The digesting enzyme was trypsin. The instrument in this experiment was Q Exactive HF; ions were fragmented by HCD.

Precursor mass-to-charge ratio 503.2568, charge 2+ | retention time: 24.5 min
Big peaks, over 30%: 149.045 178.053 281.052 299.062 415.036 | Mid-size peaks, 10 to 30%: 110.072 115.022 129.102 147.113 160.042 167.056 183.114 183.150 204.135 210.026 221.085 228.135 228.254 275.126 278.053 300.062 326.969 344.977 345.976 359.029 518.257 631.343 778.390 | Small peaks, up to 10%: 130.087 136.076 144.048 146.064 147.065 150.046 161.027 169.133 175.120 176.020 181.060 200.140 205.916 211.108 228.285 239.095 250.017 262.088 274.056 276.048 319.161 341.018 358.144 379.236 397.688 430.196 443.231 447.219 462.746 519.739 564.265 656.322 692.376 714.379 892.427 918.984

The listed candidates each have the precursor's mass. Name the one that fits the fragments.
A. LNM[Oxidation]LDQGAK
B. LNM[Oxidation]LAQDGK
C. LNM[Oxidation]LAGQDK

B fits best. Matches among the b and y ions: 6 for A, 9 for B and 7 for C.

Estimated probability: 0.99
Assignments: 129.102 y1-H2O, 130.087 y1-NH3, 147.113 y1, 200.140 a2, 204.135 y2, 211.108 b2-NH3, 228.135 b2, 319.161 y3, 358.144 b3-NH3, 430.196 y4-NH3, 447.219 y4, 518.257 y5, 631.343 y6, 714.379 y7-CH4SO, 778.390 y7, 892.427 y8